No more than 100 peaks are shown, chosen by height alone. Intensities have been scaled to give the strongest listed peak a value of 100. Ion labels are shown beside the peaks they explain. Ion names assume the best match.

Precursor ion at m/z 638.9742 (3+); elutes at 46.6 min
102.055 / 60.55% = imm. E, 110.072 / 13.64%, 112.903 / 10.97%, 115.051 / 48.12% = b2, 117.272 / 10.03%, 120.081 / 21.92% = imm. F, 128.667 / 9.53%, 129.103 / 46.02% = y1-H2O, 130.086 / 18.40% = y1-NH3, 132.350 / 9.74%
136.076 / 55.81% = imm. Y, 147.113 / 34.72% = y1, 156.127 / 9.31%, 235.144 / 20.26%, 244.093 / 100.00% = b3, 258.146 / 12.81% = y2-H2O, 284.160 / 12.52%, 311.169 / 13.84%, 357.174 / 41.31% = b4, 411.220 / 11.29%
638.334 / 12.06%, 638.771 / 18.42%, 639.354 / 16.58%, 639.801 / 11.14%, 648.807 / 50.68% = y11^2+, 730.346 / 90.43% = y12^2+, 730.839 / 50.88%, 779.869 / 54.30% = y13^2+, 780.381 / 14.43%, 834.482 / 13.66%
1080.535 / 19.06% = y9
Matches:
  GGELVYTDSEARDVFEK (fairly confident)
PTMs: none | Chemical formula: C83H127N21O31 | Calculated monoisotopic mass: 1913.9007 Da | Precursor error: +0.0 ppm | Explained intensity: 72% | Backbone bonds with an ion: 7 of 16 | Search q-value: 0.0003 | Protein's organism: Homo sapiens

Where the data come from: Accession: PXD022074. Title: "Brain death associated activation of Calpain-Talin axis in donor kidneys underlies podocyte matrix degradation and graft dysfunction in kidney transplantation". This sample is of Homo sapiens origin. Recorded for this sample: run type: fraction series; material: kidney cortex biopsy, pooled; fraction: gel slice 03. The peptides result from digestion with trypsin. Which instrument? Q Exactive HF.